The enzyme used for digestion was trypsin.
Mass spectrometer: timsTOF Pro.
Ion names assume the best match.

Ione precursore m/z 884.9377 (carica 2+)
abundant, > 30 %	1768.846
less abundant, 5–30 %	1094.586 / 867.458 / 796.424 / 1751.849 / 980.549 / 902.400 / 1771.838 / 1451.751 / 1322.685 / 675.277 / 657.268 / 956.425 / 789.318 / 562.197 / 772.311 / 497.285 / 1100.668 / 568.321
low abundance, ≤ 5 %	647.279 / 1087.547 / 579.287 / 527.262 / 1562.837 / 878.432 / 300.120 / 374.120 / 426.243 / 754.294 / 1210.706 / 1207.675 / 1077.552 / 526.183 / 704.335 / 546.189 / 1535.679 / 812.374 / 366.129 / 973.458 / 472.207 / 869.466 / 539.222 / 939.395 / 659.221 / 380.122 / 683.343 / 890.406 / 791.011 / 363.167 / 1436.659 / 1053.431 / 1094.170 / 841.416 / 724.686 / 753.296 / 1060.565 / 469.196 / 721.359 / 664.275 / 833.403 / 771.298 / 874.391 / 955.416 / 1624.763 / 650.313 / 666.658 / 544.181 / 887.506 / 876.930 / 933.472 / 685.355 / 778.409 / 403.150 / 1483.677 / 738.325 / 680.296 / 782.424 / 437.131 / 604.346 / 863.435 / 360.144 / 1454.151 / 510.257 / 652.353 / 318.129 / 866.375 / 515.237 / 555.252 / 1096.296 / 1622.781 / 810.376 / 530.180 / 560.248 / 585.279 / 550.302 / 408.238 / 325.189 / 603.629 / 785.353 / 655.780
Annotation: y4 = 426.24 | y5 = 497.29 | y6 = 568.32 | y7 = 683.34 | y8 = 796.42 | y9 = 867.46 | y10 = 980.55 | y11 = 1094.59 | y12 = 1207.68 | y12²⁺ = 604.35 | y13 = 1322.69 | y14 = 1451.75 | y16²⁺ = 841.42 | b3 = 318.13 | b5 = 562.20 | b6 = 675.28 | b7 = 789.32 | b8 = 902.40 | b9 = 973.46 | b16 = 1622.78 | y8-H2O = 778.41 | y11-NH3 = 1077.55 | b3-H2O = 300.12 | b5-H2O = 544.18 | b6-H2O = 657.27 | b7-NH3 = 772.31 | b9-NH3 = 956.43 | internal EED = 374.12
Suggested sequence: STEEDINLALDAAHAAK
Est. probability: 99%
Also possible: none
Modifications: none | Precursor mass error: -1.7 ppm | Intensity explained: 43% | Bond coverage: 13 of 16 | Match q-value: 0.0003 | Neutral mass: 1767.861 Da | Order not fixed by the main ion series: T2-E3, H14-A16